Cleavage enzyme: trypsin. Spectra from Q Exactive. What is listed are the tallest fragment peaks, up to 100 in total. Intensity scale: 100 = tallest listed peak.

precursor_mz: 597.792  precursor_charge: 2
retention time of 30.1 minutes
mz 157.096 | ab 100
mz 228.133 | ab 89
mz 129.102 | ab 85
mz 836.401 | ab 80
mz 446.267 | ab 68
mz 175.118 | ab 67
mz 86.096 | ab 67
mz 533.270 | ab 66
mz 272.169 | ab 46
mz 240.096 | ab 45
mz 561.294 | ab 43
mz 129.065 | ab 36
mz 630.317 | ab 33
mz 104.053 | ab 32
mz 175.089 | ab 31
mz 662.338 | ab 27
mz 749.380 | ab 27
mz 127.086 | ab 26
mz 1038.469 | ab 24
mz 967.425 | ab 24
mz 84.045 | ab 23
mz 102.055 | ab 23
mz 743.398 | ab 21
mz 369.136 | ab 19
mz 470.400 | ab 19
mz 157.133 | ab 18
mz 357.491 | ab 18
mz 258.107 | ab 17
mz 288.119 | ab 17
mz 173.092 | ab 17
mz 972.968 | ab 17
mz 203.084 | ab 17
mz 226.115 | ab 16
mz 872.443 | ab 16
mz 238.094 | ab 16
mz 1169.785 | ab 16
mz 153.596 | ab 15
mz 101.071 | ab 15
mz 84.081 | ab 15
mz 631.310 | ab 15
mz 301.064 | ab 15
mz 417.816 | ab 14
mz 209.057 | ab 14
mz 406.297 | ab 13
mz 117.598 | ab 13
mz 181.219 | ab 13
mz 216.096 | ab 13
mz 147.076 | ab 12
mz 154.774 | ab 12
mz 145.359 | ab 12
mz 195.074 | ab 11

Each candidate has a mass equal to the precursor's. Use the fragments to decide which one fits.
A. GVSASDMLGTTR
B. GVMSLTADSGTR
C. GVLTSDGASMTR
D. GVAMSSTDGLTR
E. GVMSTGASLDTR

(D)
Matched b and y ions per candidate: 3 for A, 3 for B, 4 for C, 9 for D and 4 for E.

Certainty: firm, 99%
Fragment annotation: 175.118 y1 | 446.267 y4 | 561.294 y5 | 662.338 y6 | 749.380 y7 | 836.401 y8 | 967.425 y9 | 1038.469 y10 | 157.096 b2 | 228.133 b3 | 129.102 a2 | 175.089 int. AM-CO | 203.084 int. AM | 86.096 imm(L/I) | 104.053 imm(M)